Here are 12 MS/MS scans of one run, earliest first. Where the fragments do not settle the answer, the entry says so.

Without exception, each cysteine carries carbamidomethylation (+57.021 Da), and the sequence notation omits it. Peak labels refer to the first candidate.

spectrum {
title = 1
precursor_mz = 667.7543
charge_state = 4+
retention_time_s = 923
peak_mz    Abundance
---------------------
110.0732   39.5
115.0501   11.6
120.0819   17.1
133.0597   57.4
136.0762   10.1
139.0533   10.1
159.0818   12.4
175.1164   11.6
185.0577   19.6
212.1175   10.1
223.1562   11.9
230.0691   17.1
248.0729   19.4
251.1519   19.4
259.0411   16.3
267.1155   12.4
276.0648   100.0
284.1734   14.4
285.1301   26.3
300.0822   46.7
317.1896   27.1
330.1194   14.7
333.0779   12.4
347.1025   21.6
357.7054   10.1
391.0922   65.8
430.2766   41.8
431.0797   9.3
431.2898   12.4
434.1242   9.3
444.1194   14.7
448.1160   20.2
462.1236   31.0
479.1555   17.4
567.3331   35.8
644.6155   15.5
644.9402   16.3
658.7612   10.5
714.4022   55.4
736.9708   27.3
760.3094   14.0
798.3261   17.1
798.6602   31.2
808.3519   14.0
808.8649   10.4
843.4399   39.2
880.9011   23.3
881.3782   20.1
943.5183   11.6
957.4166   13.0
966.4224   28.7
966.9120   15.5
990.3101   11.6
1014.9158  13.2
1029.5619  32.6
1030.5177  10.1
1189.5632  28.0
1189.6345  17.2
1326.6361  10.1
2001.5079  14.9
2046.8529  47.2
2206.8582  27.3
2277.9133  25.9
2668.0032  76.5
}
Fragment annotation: y1 (175.1164), y3 (317.1896), y4 (430.2766), y5 (567.3331), y5^2 (284.1734), y6 (714.4022), y6^2 (357.7054), y7 (843.4399), y9 (1029.5619), y10 (1189.5632), y11 (1326.6361), y13^2 (808.3519), y17^2 (966.4224), y17^3 (644.6155), y18 (2046.8529), y19 (2206.8582), y20 (2277.9133), y21^3 (798.3261), b2 (276.0648), b3 (391.0922), b4 (462.1236), y17-H2O^2 (957.4166), y18-H2O^2 (1014.9158), b4-H2O (444.1194), a2 (248.0729), p (2668.0032), internal-HL-CO (223.1562), internal-HL (251.1519), internal-CDA (347.1025), internal-CDGD (448.1160), imm H (110.0732), imm F (120.0819), y21^3 iso1 (798.6602)
Peptide: DCDACDGDGSCEHCSVEFHLAAR, 99%
Modifications: only the fixed ones | Bonds covered: 15 of 22 | Neutral mass: 2666.988 Da

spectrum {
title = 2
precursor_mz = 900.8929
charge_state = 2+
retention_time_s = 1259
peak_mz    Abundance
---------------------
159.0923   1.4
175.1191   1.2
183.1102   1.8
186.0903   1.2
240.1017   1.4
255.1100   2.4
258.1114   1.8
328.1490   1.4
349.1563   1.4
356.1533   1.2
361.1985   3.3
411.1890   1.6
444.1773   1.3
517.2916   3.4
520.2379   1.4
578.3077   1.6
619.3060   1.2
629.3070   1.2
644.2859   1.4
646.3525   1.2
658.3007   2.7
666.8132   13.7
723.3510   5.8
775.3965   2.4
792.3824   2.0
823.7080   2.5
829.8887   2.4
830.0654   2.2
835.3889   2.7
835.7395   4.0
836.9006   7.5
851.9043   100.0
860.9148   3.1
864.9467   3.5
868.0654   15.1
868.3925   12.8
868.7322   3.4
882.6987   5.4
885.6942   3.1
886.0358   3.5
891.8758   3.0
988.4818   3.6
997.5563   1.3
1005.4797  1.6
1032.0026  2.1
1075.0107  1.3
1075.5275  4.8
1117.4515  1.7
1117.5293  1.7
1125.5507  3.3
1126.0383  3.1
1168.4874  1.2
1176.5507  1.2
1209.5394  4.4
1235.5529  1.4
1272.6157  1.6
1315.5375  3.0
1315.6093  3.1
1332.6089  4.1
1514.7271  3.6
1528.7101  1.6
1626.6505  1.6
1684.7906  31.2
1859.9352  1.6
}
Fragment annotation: y1 (175.1191), y2 (361.1985), y3 (517.2916), y4 (646.3525), y5 (775.3965), y7 (1005.4797), y9 (1235.5529), y10 (1332.6089), y10^2 (666.8132), y11^2 (723.3510), b13 (1626.6505), y4-NH3 (629.3070), y10-NH3 (1315.6093), y10-NH3^2 (658.3007), y12-H3PO4 (1514.7271), b3-H3PO4 (258.1114), b13-H3PO4 (1528.7101), p-H3PO4^2 (851.9043), p-H2O^2 (891.8758), internal-PTE (328.1490), imm W (159.0923)
Peptide: TSS(ph)LPTETEEERWR, 65%; alternatively T(ph)SSLPTETEEERWR, 15%; alternatively TS(ph)SLPTETEEERWR, 15%
Neutral mass: 1799.771 Da

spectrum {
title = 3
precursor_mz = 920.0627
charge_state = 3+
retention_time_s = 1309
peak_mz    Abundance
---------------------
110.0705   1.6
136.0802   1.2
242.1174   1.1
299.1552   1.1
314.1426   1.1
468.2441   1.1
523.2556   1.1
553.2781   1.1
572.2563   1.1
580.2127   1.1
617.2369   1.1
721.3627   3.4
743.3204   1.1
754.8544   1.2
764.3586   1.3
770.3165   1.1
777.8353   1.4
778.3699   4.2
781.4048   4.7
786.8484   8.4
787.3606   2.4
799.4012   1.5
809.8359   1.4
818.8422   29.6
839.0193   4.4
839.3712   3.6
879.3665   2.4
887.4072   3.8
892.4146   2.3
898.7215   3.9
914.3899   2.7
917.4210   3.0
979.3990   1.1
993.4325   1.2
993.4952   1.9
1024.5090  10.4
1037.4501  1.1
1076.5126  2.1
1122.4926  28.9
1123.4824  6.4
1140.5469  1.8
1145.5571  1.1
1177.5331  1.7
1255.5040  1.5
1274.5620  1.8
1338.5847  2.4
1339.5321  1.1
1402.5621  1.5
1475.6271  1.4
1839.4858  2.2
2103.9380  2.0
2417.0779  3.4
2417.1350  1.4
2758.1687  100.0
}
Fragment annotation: y4 (553.2781), y6 (721.3627), y7 (778.3699), y8 (892.4146), y12 (1402.5621), y13^2 (770.3165), y14^2 (818.8422), y18 (2103.9380), b10 (1122.4926), b14^2 (809.8359), y10-CH4SO (1076.5126), y10-NH3 (1123.4824), y13-CH4SO (1475.6271), y14-CH4SO^2 (786.8484), y21-H2O (2417.0779), b10-H3PO4 (1024.5090), b12-H2O (1338.5847), b13-H2O^2 (743.3204), p-H3PO4^3 (887.4072), p-CH4SO^3 (898.7215), p-NH3^3 (914.3899), p (2758.1687), imm H (110.0705)
Peptide: S(ph)GVPFSPVRDPHM(ox)DM(ox)TNGPATNYR, 45%; alternatively SGVPFS(ph)PVRDPHM(ox)DM(ox)TNGPATNYR, 45%
Neutral mass: 2757.166 Da

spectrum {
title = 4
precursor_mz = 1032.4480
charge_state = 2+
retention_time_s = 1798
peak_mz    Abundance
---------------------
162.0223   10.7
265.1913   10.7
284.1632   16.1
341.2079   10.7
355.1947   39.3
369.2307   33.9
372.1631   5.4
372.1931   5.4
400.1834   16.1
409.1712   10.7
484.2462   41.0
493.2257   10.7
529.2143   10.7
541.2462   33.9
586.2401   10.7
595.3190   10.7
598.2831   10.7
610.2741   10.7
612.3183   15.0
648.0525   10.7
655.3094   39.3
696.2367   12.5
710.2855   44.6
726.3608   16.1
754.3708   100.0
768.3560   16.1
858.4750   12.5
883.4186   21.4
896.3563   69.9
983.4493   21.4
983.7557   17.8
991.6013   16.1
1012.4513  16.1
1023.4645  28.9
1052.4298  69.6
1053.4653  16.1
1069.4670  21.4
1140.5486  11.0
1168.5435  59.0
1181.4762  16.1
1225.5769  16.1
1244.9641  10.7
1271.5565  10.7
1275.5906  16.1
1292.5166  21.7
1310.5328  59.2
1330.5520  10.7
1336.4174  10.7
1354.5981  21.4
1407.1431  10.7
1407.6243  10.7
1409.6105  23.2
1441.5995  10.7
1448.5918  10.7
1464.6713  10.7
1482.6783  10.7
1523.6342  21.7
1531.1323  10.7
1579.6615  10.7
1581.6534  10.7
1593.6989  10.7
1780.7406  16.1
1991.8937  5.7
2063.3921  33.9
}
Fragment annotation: y3 (369.2307), y6 (710.2855), y8 (896.3563), y10 (1052.4298), y11 (1181.4762), y12 (1310.5328), y13 (1409.6105), y15 (1523.6342), y18 (1780.7406), b3 (284.1632), b4 (355.1947), b5 (484.2462), b7 (598.2831), b8 (655.3094), b9 (754.3708), b10 (883.4186), b11 (1012.4513), b12 (1069.4670), b13 (1168.5435), b14 (1225.5769), b15 (1354.5981), y6-H3PO4 (612.3183), y12-H2O (1292.5166), y14-H2O (1448.5918), y16-H3PO4 (1482.6783), a13 (1140.5486), p-H3PO4^2 (983.4493), p-H2O^2 (1023.4645)
Peptide: (ac)-AVAAEGGGVEEGVGESSS(ph)PPR, 90%; alternatively (ac)-AVAAEGGGVEEGVGESS(ph)SPPR, 5%
Modifications: acetylation on the N-terminus and phosphorylation on S18 | Bonds covered: 14 of 20 | Neutral mass: 2062.881 Da

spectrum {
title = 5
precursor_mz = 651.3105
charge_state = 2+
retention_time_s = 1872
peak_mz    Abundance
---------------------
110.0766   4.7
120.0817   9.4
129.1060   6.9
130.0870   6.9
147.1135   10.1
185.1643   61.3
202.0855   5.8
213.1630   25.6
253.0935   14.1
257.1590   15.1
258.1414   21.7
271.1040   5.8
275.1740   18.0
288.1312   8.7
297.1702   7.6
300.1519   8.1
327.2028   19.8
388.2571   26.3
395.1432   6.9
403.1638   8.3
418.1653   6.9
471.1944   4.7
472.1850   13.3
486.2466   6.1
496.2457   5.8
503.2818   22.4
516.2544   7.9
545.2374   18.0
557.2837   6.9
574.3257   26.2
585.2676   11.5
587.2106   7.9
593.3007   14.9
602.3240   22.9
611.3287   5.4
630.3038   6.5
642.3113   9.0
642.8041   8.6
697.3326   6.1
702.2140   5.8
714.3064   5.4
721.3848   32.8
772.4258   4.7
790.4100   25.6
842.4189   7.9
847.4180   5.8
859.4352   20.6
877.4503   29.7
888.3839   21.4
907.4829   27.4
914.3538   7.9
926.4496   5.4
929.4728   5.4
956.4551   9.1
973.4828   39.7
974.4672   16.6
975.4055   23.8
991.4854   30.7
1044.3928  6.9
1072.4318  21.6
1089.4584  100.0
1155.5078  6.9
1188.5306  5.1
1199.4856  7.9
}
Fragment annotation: y1 (147.1135), y2 (275.1740), y3 (388.2571), y4 (503.2818), y5 (574.3257), y6 (721.3848), y7 (888.3839), y8 (975.4055), y9 (1089.4584), y9^2 (545.2374), y10 (1188.5306), b2 (213.1630), b3 (327.2028), b8 (914.3538), b10 (1155.5078), y1-NH3 (130.0870), y2-H2O (257.1590), y2-NH3 (258.1414), y4-NH3 (486.2466), y5-NH3 (557.2837), y7-H3PO4 (790.4100), y8-H3PO4 (877.4503), y9-H3PO4 (991.4854), y9-NH3 (1072.4318), y9-H3PO4^2 (496.2457), b9-H3PO4 (929.4728), a2 (185.1643), p-H3PO4^2 (602.3240), p-H2O^2 (642.3113), p-NH3^2 (642.8041), imm F (120.0817)
Peptide: LVNSS(ph)FADLQK, 90%
Modifications: phosphorylation on S5 | Bonds covered: 10 of 10 | Neutral mass: 1300.606 Da

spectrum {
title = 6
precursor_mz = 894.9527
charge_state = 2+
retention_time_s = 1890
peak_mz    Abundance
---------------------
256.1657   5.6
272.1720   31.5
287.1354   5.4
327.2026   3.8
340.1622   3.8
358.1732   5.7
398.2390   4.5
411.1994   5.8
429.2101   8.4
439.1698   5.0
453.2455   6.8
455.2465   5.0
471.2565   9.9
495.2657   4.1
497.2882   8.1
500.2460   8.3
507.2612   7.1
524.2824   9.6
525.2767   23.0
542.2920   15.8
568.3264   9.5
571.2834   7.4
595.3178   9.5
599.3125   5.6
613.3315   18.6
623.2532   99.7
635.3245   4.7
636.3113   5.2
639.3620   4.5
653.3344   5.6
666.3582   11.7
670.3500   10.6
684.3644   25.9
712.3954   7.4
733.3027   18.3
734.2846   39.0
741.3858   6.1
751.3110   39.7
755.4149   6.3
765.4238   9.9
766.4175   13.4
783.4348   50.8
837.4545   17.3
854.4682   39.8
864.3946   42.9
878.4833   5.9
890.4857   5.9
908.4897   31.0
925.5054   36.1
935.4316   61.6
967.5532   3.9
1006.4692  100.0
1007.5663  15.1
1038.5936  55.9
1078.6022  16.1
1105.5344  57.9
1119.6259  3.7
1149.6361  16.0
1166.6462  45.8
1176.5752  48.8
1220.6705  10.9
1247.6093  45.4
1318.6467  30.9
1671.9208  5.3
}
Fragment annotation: y2 (272.1720), y3 (439.1698), y5 (623.2532), y6 (751.3110), y7 (864.3946), y8 (935.4316), y9 (1006.4692), y10 (1105.5344), y11 (1176.5752), y12 (1247.6093), y13 (1318.6467), b3 (256.1657), b5 (471.2565), b6 (542.2920), b7 (613.3315), b8 (684.3644), b9 (783.4348), b10 (854.4682), b11 (925.5054), b12 (1038.5936), b13 (1166.6462), y6-H3PO4 (653.3344), y6-H2O (733.3027), y6-NH3 (734.2846), y10-H3PO4 (1007.5663), y11-H3PO4 (1078.6022), y13-H3PO4 (1220.6705), b5-H2O (453.2455), b6-H2O (524.2824), b7-H2O (595.3178), b8-H2O (666.3582), b9-H2O (765.4238), b10-NH3 (837.4545), b11-NH3 (908.4897), b13-NH3 (1149.6361), internal-ASQ (287.1354), internal-AASQ (358.1732)
Peptide: LAASQAAAVAAIQPSS(ph)PR, 95%
Modifications: phosphorylation on S16 | Bonds covered: 12 of 17 | Neutral mass: 1787.891 Da

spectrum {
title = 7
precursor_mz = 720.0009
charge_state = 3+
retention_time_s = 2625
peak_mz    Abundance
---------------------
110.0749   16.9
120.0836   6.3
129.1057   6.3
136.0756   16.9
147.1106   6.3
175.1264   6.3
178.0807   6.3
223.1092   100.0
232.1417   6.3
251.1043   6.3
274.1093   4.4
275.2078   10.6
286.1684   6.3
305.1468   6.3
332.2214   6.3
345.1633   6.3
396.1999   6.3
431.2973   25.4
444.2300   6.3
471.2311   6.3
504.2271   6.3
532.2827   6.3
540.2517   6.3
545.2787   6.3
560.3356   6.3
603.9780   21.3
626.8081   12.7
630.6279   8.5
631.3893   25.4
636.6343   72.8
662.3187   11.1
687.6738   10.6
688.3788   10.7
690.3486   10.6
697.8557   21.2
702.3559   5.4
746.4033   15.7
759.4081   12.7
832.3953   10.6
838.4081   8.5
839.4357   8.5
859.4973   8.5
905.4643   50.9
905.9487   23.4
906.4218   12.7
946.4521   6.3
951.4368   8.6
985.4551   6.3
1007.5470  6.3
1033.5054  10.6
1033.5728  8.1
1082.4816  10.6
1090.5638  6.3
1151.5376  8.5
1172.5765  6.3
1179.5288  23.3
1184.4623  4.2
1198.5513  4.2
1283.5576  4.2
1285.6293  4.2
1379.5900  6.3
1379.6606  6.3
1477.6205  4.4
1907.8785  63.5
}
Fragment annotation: y1 (147.1106), y2 (275.2078), y4 (431.2973), y5 (560.3356), y6 (631.3893), y7 (746.4033), y8 (859.4973), y10 (1033.5728), y15^2 (832.3953), y17 (1907.8785), y17^3 (636.6343), b2 (251.1043), y17-H3PO4^2 (905.4643), b6-H2O (690.3486), a2 (223.1092), imm F (120.0836), imm Y (136.0756)
Peptide: SYPFGRYS(ph)SSSLDAEVGKK, 35%; alternatively SYPFGRYSS(ph)SSLDAEVGKK, 25%; alternatively SYPFGRYSSS(ph)SLDAEVGKK, 20%; alternatively SYPFGRYSSSS(ph)LDAEVGKK, 15%
Neutral mass: 2156.981 Da

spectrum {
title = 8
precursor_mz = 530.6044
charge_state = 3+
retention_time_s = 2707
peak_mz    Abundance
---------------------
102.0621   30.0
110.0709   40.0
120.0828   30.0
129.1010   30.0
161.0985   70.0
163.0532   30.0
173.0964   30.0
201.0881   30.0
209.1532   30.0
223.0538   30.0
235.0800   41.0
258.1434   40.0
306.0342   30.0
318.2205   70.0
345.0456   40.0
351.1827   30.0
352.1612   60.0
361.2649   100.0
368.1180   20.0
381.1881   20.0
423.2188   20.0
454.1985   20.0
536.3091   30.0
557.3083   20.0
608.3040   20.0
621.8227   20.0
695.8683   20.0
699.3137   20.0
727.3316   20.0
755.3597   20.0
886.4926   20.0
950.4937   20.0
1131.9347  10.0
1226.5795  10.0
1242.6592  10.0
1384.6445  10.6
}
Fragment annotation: y3 (423.2188), y4 (536.3091), y7 (886.4926), y9^2 (557.3083), y10 (1242.6592), y10^2 (621.8227), b2 (201.0881), y1-H2O (129.1010), y2-H2O (258.1434), imm H (110.0709), imm F (120.0828)
Peptide: AEFEQVNHVIFEK, 99%
Modifications: none | Bonds covered: 6 of 12 | Neutral mass: 1588.791 Da

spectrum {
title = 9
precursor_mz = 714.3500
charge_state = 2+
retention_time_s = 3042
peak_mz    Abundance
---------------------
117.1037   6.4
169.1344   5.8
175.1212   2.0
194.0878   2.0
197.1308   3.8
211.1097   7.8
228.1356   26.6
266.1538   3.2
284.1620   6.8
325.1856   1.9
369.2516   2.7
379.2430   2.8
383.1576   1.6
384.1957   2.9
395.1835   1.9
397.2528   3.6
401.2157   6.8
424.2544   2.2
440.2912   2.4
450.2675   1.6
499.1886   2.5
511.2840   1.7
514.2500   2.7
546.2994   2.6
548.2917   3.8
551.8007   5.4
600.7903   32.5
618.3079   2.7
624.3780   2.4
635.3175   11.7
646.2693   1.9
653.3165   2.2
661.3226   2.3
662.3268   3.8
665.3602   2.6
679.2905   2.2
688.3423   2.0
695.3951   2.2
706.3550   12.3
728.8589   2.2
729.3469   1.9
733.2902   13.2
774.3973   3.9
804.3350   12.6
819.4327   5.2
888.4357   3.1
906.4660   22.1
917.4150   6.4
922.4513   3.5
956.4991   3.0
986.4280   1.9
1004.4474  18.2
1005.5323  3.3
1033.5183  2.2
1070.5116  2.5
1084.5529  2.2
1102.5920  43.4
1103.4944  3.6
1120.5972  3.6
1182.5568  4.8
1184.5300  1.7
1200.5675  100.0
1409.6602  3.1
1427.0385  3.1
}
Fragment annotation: y4 (499.1886), y5 (646.2693), y6 (733.2902), y7 (804.3350), y8 (917.4150), y9 (1004.4474), y10 (1103.4944), y11 (1200.5675), y11^2 (600.7903), b2 (228.1356), b3 (325.1856), b4 (424.2544), b5 (511.2840), b6 (624.3780), b7 (695.3951), y4-H3PO4 (401.2157), y5-H3PO4 (548.2917), y6-H3PO4 (635.3175), y7-H3PO4 (706.3550), y8-H3PO4 (819.4327), y9-H3PO4 (906.4660), y9-H2O (986.4280), y10-H3PO4 (1005.5323), y11-H3PO4 (1102.5920), y11-H2O (1182.5568), y11-H3PO4^2 (551.8007), b2-NH3 (211.1097), p-H3PO4^2 (665.3602), internal-PV-CO (169.1344), internal-PV (197.1308), internal-PVS (284.1620)
Peptide: VQPVSLASFNS(ph)AK, 99%
Modifications: phosphorylation on S11 | Bonds covered: 8 of 12 | Neutral mass: 1426.685 Da

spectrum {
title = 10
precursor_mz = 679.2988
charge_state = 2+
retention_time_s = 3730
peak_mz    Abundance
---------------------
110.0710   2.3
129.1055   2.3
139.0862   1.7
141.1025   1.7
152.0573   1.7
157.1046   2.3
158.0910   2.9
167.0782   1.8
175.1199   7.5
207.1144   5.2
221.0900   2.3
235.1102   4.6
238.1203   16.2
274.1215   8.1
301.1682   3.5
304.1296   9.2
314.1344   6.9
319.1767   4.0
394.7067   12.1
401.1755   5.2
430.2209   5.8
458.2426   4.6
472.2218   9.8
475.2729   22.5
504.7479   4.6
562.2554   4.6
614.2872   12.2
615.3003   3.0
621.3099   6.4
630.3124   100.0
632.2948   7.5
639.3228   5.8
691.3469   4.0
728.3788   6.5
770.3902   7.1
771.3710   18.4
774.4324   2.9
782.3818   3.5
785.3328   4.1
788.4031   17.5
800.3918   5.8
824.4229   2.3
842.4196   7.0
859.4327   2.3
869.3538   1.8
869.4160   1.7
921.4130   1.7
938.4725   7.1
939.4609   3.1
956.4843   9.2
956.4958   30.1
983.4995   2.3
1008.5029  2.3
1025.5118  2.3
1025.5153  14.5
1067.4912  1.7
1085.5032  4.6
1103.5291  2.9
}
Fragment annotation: y1 (175.1199), y4 (475.2729), y6 (691.3469), y7 (788.4031), y7^2 (394.7067), y8 (859.4327), y8^2 (430.2209), y9 (956.4958), y10^2 (562.2554), b2 (235.1102), y1-NH3 (158.0910), y4-NH3 (458.2426), y7-H2O (770.3902), y7-NH3 (771.3710), y8-NH3 (842.4196), y9-H2O (938.4725), y9-NH3 (939.4609), y10-H3PO4 (1025.5118), b3-H3PO4 (304.1296), b4-H3PO4 (401.1755), b5-H3PO4 (472.2218), b8-H3PO4 (785.3328), b11-H3PO4 (1085.5032), a2 (207.1144), p-H3PO4^2 (630.3124), internal-PTD (314.1344), internal-PTDSGR (614.2872)
Peptide: SFS(ph)PAPTDSGRR, 99%
Modifications: phosphorylation on S3 | Bonds covered: 7 of 11 | Neutral mass: 1356.583 Da

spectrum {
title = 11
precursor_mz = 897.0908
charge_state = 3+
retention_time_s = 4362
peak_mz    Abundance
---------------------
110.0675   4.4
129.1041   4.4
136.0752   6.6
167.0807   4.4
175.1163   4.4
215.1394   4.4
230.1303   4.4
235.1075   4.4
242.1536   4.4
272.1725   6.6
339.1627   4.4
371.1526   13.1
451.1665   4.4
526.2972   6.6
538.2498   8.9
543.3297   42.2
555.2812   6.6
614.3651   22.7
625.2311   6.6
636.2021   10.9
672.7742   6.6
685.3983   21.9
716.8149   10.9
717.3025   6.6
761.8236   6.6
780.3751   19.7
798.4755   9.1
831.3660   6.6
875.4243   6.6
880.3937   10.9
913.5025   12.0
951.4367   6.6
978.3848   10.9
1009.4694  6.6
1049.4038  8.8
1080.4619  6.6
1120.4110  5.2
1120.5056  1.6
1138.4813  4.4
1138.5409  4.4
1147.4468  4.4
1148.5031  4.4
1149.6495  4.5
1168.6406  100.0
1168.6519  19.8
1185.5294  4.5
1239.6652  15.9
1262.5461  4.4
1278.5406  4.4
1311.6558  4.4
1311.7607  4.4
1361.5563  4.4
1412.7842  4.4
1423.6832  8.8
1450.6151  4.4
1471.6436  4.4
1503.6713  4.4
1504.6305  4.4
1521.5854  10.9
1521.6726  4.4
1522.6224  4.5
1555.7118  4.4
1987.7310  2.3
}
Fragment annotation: y1 (175.1163), y5 (543.3297), y6 (614.3651), y7 (685.3983), y8 (798.4755), y9 (913.5025), y12 (1168.6406), y13 (1239.6652), b2 (235.1075), b5 (636.2021), b10 (1049.4038), b15 (1450.6151), y5-NH3 (526.2972), b9-H3PO4 (880.3937), b10-H3PO4 (951.4367), b14-H2O (1361.5563), internal-PSAD (371.1526), imm Y (136.0752)
Peptide: YASFS(ph)PSSAAAGTTAAPSADLAAPAVTR, 60%; alternatively YAS(ph)FSPSSAAAGTTAAPSADLAAPAVTR, 20%
Neutral mass: 2688.251 Da

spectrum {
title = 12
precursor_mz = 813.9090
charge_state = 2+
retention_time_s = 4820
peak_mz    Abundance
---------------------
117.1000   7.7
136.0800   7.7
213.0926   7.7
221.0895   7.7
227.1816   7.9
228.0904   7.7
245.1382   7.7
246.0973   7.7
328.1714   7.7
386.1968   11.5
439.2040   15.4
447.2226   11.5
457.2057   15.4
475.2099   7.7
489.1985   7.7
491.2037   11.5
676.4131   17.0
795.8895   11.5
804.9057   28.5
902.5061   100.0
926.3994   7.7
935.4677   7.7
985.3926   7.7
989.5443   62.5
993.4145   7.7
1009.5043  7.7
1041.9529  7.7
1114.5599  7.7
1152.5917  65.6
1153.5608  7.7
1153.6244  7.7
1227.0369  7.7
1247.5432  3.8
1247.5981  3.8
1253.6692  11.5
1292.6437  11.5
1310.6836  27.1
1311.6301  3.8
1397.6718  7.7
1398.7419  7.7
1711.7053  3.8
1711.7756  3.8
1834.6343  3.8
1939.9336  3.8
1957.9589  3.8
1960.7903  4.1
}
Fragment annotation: y6 (676.4131), y8 (902.5061), y9 (989.5443), y10 (1152.5917), y11 (1253.6692), y12 (1310.6836), b6 (475.2099), y12-H2O (1292.6437), b6-H2O (457.2057), a6 (447.2226), p-H2O^2 (804.9057)
Peptide: GATSGTYSPEGIALFR, 90%
Modifications: none | Bonds covered: 6 of 15 | Neutral mass: 1625.803 Da

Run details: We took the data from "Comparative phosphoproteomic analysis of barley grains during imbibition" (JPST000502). Protein digestion was performed with trypsin. Measured on TripleTOF 5600.